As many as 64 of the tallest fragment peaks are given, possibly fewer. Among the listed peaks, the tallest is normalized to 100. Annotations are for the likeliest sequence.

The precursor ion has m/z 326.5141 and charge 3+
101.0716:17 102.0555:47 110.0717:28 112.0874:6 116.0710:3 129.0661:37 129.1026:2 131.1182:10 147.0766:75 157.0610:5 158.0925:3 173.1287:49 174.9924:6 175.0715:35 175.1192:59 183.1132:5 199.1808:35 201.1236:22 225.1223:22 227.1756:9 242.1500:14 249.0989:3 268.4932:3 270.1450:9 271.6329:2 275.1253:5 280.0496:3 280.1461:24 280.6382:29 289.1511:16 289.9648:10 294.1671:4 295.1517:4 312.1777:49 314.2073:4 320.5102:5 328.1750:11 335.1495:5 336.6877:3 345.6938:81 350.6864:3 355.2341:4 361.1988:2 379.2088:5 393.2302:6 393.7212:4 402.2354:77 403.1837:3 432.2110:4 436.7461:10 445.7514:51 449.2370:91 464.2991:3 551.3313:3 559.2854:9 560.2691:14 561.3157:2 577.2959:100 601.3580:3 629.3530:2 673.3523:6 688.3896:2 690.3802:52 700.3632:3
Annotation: 175.1192 is y1, 312.1777 is y2, 449.2370 is y3, 225.1223 is y3 2+, 577.2959 is y4, 289.1511 is y4 2+, 690.3802 is y5, 345.6938 is y5 2+, 402.2354 is y6 2+, 268.4932 is y6 3+, 445.7514 is y7 2+, 175.0715 is b2, 158.0925 is y1-NH3, 294.1671 is y2-H2O, 295.1517 is y2-NH3, 432.2110 is y3-NH3, 559.2854 is y4-H2O, 560.2691 is y4-NH3, 280.6382 is y4-NH3 2+, 673.3523 is y5-NH3, 393.7212 is y6-NH3 2+, 436.7461 is y7-H2O 2+, 157.0610 is b2-H2O, 270.1450 is b3-H2O, 147.0766 is a2, 320.5102 is parent-H2O 3+, 173.1287 is int(SL-CO), 183.1132 is int(SL-H2O), 199.1808 is int(LL-CO), 201.1236 is int(SL), 227.1756 is int(LL), 242.1500 is int(LQ), 275.1253 is int(HH), 314.2073 is int(SLL), 355.2341 is int(LLQ), 379.2088 is int(LQH), 403.1837 is int(QHH), 101.0716 is immonium Q, 110.0717 is immonium H, 112.0874 is immonium R-NH3
First choice: SSLLQHHR
Estimated probability: 75%
Alternative assignments: SSLIQHHR (confidence 25%)
Leucine and isoleucine cannot be told apart here.
Neutral mass: 976.520 Da

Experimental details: Sample source (organism): Homo sapiens. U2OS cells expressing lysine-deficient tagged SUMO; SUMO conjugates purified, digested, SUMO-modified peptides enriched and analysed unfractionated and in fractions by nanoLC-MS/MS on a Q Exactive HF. The sample: strain: U2OS; material: cells; method: Q Exactive HF; fraction: F5. Peptides were produced with trypsin as the protease. The data were collected using HCD fragmentation.